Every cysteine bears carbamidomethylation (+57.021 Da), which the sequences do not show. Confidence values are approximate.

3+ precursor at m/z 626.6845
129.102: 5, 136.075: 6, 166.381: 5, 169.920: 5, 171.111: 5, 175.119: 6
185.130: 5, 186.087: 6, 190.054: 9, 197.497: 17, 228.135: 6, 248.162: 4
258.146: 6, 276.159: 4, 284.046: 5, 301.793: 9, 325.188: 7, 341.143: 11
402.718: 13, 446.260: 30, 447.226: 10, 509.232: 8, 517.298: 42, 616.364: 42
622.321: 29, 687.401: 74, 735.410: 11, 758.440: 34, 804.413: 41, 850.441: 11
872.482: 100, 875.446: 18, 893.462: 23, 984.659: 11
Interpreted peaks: y2 276.159; y4 446.260; y5 517.298; y6 616.364; y7 687.401; y8 758.440; y9 872.482; b3 341.143; b5 509.232; b6 622.321; b7 735.410; b9 893.462; y1-H2O 129.102; y2-H2O 258.146; b8-H2O 804.413; b9-H2O 875.446; internal-AV 171.111; internal-AL 185.130; internal-NA 186.087; internal-LN 228.135
Candidates, best first:
#1 NPEPALLSALNAAVAGLEK	99%
Elemental formula: C83H140N22O27; Calculated mass: 1877.0258 Da; Precursor mass error: +3.1 ppm; Matched intensity: 81%; Residues whose order the peaks leave open: N1-E3, P4-A5, S8-A9, G16-L17, E18-K19

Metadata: This one is from Sordaria macrospora. Experimental condition: strain: R19027 (wild type); genotype: wild type; genome: PRJNA391581; material: mycelium; time: 7 days; medium: BMM liquid medium; method: trypsin digestion, pH 8. Cleaved with trypsin.